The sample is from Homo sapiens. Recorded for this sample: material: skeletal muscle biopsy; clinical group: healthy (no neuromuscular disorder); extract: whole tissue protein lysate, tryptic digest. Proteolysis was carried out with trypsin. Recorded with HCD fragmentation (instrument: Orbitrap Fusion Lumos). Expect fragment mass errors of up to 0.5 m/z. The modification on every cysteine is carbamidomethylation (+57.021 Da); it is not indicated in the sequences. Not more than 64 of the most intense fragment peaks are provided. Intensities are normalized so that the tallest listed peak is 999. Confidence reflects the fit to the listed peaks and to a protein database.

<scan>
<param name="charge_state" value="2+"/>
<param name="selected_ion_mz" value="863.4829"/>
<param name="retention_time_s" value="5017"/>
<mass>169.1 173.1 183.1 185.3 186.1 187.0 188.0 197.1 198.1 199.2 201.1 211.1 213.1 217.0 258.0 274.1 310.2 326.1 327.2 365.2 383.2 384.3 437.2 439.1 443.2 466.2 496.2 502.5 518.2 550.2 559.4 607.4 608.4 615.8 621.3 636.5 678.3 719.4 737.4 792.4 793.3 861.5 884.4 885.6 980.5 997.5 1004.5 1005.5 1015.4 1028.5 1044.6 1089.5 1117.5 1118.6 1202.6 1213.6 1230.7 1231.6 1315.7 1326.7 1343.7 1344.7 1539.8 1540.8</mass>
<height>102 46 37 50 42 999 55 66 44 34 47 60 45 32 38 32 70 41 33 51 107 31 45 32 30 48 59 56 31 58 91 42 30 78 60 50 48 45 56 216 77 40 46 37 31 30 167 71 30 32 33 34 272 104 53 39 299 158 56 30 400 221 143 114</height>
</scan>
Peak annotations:
* 187.0 = y2 +PA
* 383.2 = y4 +PV
* 496.2 = y5 +L
* 437.2 = b4
* 550.2 = b5 +L
* 621.3 = b6 +A
* 678.3 = b7 +G
* 792.4 = b8 +N
* 1004.5 = b10 +PD
* 1117.5 = b11 +L
* 559.4 = b11^2+
* 1230.7 = b12 +I
* 1343.7 = b13 +L
* 1539.8 = b15 +PV
* 169.1 = y2-H2O
* 365.2 = y4-H2O
* 1213.6 = b12-NH3
* 1326.7 = b13-NH3
* 861.5 = a9
* 1089.5 = a11
* 1202.6 = a12
* 1315.7 = a13
* 384.3 = y4 isotope
* 793.3 = b8 isotope
* 1005.5 = b10 isotope
* 1118.6 = b11 isotope
* 1231.6 = b12 isotope
* 1344.7 = b13 isotope
* 1540.8 = b15 isotope
Best hit: HIADLAGNPDLILPVPA (prob. 0.99)
PTMs: none | Elemental formula: C79H128N20O23 | Theoretical neutral mass: 1724.9461 Da | Intensity explained: 73% | Bond coverage: 10 of 16 | Protein: Beta-enolase (ENO3, P13929) | Protein's organism: Homo sapiens | Precursor neutral mass: 1724.951 Da | Order not fixed by the main ion series: H1-D4, P9-D10, P14-V15, P16-A17